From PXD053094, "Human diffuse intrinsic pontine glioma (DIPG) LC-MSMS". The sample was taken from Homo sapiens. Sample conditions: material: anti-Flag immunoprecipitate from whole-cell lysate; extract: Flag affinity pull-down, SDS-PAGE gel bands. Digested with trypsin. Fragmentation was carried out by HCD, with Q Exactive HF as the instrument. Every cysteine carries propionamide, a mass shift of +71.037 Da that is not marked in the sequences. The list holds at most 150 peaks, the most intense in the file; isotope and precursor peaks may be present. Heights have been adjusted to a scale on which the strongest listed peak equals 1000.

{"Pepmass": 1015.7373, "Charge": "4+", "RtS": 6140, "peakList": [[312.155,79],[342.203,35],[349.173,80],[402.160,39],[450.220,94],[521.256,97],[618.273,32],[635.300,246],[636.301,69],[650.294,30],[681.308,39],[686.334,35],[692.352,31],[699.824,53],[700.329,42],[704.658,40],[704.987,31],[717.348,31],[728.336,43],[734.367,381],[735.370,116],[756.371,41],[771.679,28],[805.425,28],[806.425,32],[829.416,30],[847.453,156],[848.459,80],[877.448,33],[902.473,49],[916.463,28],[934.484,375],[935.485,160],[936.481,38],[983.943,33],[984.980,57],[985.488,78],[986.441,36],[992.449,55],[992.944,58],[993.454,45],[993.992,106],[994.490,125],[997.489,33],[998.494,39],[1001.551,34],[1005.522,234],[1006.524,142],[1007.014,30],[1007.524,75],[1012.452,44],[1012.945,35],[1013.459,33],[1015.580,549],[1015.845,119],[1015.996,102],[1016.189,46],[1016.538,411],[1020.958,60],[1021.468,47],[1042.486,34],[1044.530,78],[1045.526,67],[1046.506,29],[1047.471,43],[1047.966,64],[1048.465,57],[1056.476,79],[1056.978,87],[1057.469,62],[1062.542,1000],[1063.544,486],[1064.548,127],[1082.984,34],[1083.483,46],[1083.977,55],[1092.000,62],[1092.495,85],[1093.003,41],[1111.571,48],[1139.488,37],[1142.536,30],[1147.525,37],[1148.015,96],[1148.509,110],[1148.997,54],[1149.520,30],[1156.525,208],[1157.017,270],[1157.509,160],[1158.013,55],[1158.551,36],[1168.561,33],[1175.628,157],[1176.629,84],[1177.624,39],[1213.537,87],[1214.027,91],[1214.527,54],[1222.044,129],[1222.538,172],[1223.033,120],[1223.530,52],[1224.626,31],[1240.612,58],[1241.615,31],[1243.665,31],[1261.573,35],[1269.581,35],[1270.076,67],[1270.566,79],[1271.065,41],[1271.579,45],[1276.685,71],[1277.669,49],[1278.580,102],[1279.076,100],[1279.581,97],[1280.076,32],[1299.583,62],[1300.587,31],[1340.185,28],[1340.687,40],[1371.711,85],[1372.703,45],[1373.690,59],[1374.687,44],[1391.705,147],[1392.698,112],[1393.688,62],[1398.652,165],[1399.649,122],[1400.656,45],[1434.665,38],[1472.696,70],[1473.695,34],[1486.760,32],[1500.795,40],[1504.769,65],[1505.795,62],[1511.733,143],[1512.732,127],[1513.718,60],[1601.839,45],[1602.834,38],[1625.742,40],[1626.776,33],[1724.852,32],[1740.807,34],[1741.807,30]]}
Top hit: TEGNAFSPLHCAVINDNEGAAEMLIDTLGASIVNATDSK
Match probability: 0.99
Could also be: -
Modifications: only the fixed ones
Calculated monoisotopic mass: 4058.9201 Da
Intensity explained: 63%
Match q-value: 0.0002
Source protein: Serine/threonine-protein phosphatase 6 regulatory ankyrin repeat subunit A (ANKRD28, O15084)
Position in protein: 784-822
Observed mass: 4058.920 Da
Peak labels: 342.203 -> int(LID); 349.173 -> y(3); 402.160 -> b(4); 450.220 -> y(4); 521.256 -> y(5); 618.273 -> y(6)-NH3; 635.300 -> y(6); 636.301 -> y(6) M+1; 650.294 -> b(12)++; 692.352 -> int(PLHCAV); 699.824 -> b(13)++; 700.329 -> b(13)++ M+1; 717.348 -> y(7)-NH3; 734.367 -> y(7); 735.370 -> y(7) M+1; 756.371 -> b(14)++; 847.453 -> y(8); 848.459 -> y(8) M+1; 934.484 -> y(9); 935.485 -> y(9) M+1; 936.481 -> y(9) M+2; 983.943 -> b(18)-NH3++; 992.449 -> b(18)++; 992.944 -> b(18)++ M+1; 993.454 -> b(18)++ M+2; 1005.522 -> y(10); 1006.524 -> y(10) M+1; 1007.524 -> y(10) M+2; 1012.452 -> b(19)-NH3++; 1012.945 -> b(19)-NH3++ M+1; 1020.958 -> b(19)++; 1021.468 -> b(19)++ M+1; 1044.530 -> y(11)-H2O; 1045.526 -> y(11)-H2O M+1; 1047.471 -> b(20)-H2O++; 1047.966 -> b(20)-NH3++; 1048.465 -> b(20)-NH3++ M+1; 1056.476 -> b(20)++; 1056.978 -> b(20)++ M+1; 1062.542 -> y(11); 1063.544 -> y(11) M+1; 1064.548 -> y(11) M+2; 1082.984 -> b(21)-H2O++; 1083.483 -> b(21)-H2O++ M+1; 1083.977 -> b(21)-H2O++ M+2; 1092.000 -> b(21)++; 1092.495 -> b(21)++ M+1; 1093.003 -> b(21)++ M+2; 1156.525 -> b(22)++; 1175.628 -> y(12); 1176.629 -> y(12) M+1; 1177.624 -> y(12) M+2; 1222.044 -> b(23)++; 1222.538 -> b(23)++ M+1; 1223.033 -> b(23)++ M+2; 1223.530 -> b(23)++ M+3; 1269.581 -> b(24)-H2O++; 1270.076 -> b(24)-NH3++; 1270.566 -> b(24)-NH3++ M+1; 1271.065 -> b(24)-NH3++ M+2; 1271.579 -> a(12); 1276.685 -> y(13); 1278.580 -> b(24)++; 1279.076 -> b(24)++ M+1; 1279.581 -> b(24)++ M+2; 1280.076 -> b(24)++ M+3; 1299.583 -> b(12); 1300.587 -> b(12) M+1; 1373.690 -> y(14)-H2O; 1374.687 -> y(14)-H2O M+1; 1391.705 -> y(14); 1392.698 -> y(14) M+1; 1398.652 -> b(13); 1399.649 -> b(13) M+1; 1400.656 -> b(13) M+2; 1511.733 -> b(14); 1512.732 -> b(14) M+1; 1740.807 -> b(16); 1741.807 -> b(16) M+1